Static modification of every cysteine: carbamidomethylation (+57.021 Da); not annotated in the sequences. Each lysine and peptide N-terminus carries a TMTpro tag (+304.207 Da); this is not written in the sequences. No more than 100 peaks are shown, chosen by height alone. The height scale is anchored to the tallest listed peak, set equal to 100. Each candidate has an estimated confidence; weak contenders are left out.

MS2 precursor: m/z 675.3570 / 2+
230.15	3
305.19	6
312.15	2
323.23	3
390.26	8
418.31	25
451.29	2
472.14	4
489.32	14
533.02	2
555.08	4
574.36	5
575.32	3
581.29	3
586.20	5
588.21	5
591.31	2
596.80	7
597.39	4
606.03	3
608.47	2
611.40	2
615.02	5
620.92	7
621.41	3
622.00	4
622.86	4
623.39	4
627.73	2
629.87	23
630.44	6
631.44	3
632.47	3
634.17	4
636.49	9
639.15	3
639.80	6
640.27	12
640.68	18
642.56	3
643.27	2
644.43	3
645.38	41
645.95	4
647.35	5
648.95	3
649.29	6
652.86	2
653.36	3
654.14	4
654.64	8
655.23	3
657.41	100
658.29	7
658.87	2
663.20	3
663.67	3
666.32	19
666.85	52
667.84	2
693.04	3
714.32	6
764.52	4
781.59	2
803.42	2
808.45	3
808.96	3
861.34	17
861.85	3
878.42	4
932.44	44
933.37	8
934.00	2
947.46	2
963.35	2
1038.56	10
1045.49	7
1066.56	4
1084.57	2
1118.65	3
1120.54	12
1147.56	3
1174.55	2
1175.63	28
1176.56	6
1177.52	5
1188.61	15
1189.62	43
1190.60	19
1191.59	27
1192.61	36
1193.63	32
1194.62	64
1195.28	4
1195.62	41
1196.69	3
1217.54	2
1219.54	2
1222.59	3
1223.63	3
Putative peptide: LAFQNCHR
How sure: firm
Modified residues: only the fixed ones | Elemental formula: C52[13C]7H93N17[15N]2O15S | Theoretical neutral mass: 1348.6995 Da | Precursor mass error: -0.0 ppm | Bond coverage: 7 of 7 | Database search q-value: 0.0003 | Precursor neutral mass: 1348.699 Da
Annotation:
m/z 312.15: y2 +HR
m/z 472.14: y3 +C
m/z 586.20: y4 +N
m/z 714.32: y5 +Q
m/z 861.34: y6 +F
m/z 932.44: y7 +A
m/z 418.31: b1 +L
m/z 489.32: b2 +A
m/z 636.49: b3 +F
m/z 764.52: b4 +Q
m/z 1038.56: b6 +NC
m/z 1175.63: b7 +H
m/z 390.26: a1
m/z 608.47: a3
m/z 666.85: precursor-H2O++
m/z 933.37: y7 M+1
m/z 1176.56: b7 M+1

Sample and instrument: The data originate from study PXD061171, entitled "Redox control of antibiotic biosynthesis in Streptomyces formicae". Species sampled: Streptomyces formicae. Experimental condition: material: whole-cell biomass; medium: SFM agar; time: 5 days growth. Proteolysis: trypsin. Instrument = Orbitrap Eclipse; fragmentation = CID. Fragment m/z values are accurate only to about 0.5.